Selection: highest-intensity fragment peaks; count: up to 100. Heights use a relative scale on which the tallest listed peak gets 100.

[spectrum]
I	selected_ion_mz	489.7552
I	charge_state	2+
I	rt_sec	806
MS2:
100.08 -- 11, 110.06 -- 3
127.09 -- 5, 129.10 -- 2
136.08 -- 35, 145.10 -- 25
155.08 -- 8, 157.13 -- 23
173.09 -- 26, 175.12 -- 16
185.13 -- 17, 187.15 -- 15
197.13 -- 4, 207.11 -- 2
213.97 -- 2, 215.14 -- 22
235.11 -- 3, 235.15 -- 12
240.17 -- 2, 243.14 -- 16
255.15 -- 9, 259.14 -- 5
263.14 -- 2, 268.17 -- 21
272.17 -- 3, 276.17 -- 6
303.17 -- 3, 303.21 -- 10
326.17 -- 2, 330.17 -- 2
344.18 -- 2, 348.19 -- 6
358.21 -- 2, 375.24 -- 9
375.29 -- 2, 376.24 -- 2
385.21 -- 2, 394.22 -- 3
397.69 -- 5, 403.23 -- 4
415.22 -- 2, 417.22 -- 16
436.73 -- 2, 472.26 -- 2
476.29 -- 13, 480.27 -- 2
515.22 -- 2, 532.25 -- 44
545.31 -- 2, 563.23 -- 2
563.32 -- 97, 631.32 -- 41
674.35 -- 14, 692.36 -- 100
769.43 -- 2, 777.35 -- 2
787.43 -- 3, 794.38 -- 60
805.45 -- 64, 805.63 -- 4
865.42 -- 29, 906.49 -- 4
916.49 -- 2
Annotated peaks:
mz,ion
175.12,y1 +R
417.22,y3 +QN
532.25,y4 +D
631.32,y5 +V
794.38,y6 +Y
397.69,y6++
865.42,y7 +A
185.13,b2 +LA
348.19,b3 +Y
515.22,y4-NH3
777.35,y6-NH3
157.13,a2
136.08,imm(Y)
ID: LAYVDQNR
Probability correct: 99%
Monoisotopic mass: 977.4930 Da | Error: +2.9 ppm | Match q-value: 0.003 | Species: Nitratidesulfovibrio vulgaris | Measured neutral mass: 977.496 Da | Order taken from the database: Q6-N7
Further peaks fit a co-eluting peptide: ATLESTVTR (2+), giving b2 173.09, y2 276.17, y3 375.24, y4 476.29, y5 563.32, y6 692.36, y7 805.45, y8 906.49

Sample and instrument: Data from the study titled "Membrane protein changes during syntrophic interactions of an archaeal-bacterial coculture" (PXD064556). Organisms in this study: Nitratidesulfovibrio vulgaris str. Hildenborough and Methanococcus maripaludis S2. Sample conditions: material: whole cells; medium: CCMA medium, anaerobic, 37 °C; time: stationary phase. The protease here was trypsin. The instrument in this experiment was Orbitrap Exploris 480; ions were fragmented by HCD.